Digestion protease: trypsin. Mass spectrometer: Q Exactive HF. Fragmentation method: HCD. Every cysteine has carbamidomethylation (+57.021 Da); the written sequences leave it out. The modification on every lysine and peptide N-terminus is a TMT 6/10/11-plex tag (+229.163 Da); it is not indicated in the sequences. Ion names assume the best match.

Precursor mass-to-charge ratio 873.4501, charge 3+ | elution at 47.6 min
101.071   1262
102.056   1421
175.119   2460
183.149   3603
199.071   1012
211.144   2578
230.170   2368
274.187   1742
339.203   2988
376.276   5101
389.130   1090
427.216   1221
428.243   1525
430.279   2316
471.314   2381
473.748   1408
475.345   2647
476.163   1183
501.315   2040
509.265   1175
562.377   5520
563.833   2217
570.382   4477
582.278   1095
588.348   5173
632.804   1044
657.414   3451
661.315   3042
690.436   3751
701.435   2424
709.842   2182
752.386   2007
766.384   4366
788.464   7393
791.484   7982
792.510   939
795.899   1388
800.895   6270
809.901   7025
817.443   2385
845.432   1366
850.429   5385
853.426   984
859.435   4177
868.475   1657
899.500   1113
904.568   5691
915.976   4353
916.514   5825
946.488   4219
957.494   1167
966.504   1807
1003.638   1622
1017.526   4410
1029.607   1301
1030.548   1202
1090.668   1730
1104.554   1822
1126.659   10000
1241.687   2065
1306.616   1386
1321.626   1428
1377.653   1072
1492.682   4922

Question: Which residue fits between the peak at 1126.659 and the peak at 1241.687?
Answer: The match is aspartate (D): gap 115.028, residue mass 115.027.

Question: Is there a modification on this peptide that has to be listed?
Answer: Negative.

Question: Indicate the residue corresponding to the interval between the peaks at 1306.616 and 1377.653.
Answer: The interval measures 71.037 and matches alanine (A), residue mass 71.037.

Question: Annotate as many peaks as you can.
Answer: 175.119 [y1], 274.187 [y2], 430.279 [y4], 501.315 [y5], 588.348 [y6], 701.435 [y7], 788.464 [y8], 916.514 [y9], 1029.607 [y10], 1126.659 [y11], 563.833 [y11^2], 1241.687 [y12], 471.314 [b2], 570.382 [b3], 657.414 [b4], 817.443 [b5], 946.488 [b6], 1017.526 [b7], 1104.554 [b8], 1306.616 [b10], 1377.653 [b11], 1492.682 [b12], 899.500 [y9-NH3], 183.149 [internal PL-CO], 211.144 [internal PL], 339.203 [internal PLQ], 389.130 [internal SDAD], 101.071 [imm(Q)], 102.056 [imm(E)], 230.170 [tag ion]

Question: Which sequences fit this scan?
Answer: LQVSCEASSDADPLQSLSAGVVR
How sure: 0.99